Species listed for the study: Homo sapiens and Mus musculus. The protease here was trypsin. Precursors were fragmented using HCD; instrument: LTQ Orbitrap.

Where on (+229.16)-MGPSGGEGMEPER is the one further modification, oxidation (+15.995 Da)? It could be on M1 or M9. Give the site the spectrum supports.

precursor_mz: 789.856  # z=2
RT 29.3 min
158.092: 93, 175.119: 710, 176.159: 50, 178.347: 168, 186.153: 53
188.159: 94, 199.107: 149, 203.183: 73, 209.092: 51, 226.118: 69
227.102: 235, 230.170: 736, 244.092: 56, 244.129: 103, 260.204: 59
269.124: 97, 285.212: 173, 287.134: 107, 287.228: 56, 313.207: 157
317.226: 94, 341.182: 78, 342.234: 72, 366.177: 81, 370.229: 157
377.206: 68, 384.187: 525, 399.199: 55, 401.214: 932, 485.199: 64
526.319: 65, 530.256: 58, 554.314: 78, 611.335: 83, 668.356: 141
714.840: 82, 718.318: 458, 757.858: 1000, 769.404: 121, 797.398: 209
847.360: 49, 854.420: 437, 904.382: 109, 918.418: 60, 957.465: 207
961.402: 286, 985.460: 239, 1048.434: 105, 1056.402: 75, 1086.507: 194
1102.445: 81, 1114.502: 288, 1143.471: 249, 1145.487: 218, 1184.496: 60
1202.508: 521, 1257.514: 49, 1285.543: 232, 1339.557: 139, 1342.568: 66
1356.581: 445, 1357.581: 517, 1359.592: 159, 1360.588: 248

With the modification at M1, the peptide reads (+229.16)-M(+15.99)GPSGGEGMEPER. Modification at M1 explains y6 at 718.318, y9 at 961.402 and y12 at 1202.508; modification at M9 does not.

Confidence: 99%
Peak identities:
158.092,y1-NH3
175.119,y1
230.170,cleaved tag
244.092,int GGE
287.134,y2-NH3
370.229,b2-CH4SO
377.206,b1
384.187,y3-NH3
401.214,y3
485.199,int PSGGEG
530.256,y4
554.314,b4-CH4SO
611.335,b5-CH4SO
668.356,b6-CH4SO
718.318,y6
757.858,parent-CH4SO 2+
797.398,b7-CH4SO
847.360,y7
854.420,b8-CH4SO
904.382,y8
918.418,b8
961.402,y9
985.460,b9-CH4SO
1048.434,y10
1114.502,b10-CH4SO
1145.487,y11
1184.496,y12-H2O
1202.508,y12